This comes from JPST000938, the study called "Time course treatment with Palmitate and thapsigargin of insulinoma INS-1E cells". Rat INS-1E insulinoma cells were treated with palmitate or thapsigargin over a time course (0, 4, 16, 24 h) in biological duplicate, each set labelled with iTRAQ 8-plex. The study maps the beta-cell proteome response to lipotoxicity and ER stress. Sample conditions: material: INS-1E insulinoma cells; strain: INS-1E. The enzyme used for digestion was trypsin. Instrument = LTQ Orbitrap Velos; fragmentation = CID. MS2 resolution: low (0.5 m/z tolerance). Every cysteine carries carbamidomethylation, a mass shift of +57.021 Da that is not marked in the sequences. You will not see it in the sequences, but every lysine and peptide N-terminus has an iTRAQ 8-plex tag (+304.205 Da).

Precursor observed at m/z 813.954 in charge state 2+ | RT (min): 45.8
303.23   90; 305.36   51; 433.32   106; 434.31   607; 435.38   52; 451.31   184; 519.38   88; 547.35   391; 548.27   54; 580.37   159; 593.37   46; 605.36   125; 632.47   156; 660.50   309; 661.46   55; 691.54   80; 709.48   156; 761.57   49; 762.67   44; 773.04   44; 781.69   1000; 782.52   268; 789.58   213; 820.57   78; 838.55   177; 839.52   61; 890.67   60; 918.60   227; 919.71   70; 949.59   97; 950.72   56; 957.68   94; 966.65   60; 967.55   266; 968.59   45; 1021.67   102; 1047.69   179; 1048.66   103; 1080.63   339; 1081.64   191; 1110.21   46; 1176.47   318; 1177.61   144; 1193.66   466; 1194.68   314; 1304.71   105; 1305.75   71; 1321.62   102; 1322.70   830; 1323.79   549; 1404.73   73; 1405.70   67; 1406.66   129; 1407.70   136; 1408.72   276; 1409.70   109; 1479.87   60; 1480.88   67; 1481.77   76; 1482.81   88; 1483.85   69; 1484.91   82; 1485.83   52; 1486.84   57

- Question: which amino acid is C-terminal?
  K, lysine.

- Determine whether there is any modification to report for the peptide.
  Negative.

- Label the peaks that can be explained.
  451.31 = y1 +K, 580.37 = y2 +E, 709.48 = y3 +E, 838.55 = y4 +E, 967.55 = y5 +E, 1080.63 = y6 +I, 1193.66 = y7 +I, 434.31 = b1 +E, 547.35 = b2 +I, 660.50 = b3 +I, 789.58 = b4 +E, 918.60 = b5 +E, 1047.69 = b6 +E, 433.32 = y1-H2O, 691.54 = y3-H2O, 820.57 = y4-H2O, 949.59 = y5-H2O, 519.38 = a2, 632.47 = a3, 761.57 = a4, 890.67 = a5, 435.38 = b1 isotope, 548.27 = b2 isotope, 661.46 = b3 isotope, 839.52 = y4 isotope, 919.71 = b5 isotope, 950.72 = y5-H2O isotope, 968.59 = y5 isotope, 1048.66 = b6 isotope, 1081.64 = y6 isotope, 1194.68 = y7 isotope

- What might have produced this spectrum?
    EIIEEEEK	very high, 99%

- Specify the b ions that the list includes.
  b1, b2, b3, b4, b5 and b6.

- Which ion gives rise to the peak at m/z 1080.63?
  The peak at m/z 1080.63 is the ion y6, which here means the last 6 residues (IEEEEK), charge 1+.

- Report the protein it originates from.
  cGMP-inhibited 3',5'-cyclic phosphodiesterase 3B (Pde3b, Q63085, Rattus norvegicus), residues 1065 to 1072.